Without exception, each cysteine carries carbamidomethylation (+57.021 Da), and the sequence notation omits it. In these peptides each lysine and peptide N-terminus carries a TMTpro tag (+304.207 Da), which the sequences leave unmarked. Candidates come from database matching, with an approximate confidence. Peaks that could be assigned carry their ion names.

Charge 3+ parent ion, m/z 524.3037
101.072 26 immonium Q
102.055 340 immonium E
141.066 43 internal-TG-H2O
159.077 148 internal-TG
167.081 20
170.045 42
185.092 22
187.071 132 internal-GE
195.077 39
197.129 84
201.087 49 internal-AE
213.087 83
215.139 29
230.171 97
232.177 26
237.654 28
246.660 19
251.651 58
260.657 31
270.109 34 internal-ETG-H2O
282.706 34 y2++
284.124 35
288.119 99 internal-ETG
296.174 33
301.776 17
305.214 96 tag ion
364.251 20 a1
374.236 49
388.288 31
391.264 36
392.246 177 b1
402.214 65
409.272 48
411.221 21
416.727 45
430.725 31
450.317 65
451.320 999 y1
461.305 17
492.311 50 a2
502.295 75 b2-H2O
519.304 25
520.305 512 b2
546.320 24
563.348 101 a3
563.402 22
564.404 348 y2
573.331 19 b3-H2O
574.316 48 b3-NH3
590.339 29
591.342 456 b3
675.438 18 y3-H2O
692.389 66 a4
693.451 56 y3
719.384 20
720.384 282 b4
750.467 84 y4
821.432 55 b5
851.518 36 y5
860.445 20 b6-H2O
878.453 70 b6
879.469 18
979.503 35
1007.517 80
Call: SQAETGEIK
ID confidence: near certain
Mods: only the fixed ones; Elemental formula: C55[13C]14H117N13[15N]4O23; Mass error: +2.1 ppm; Matched intensity: 77%; Bond coverage: 8 of 8; Species: Arabidopsis thaliana; Neutral mass: 1569.889 Da

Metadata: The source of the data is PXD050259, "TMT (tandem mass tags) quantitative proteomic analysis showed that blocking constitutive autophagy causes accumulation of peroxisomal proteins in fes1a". The biological source of the sample is Arabidopsis thaliana. The sample: material: seedlings; medium: MS solid medium. Protein cleavage by trypsin. These are HCD spectra acquired on Q Exactive HF.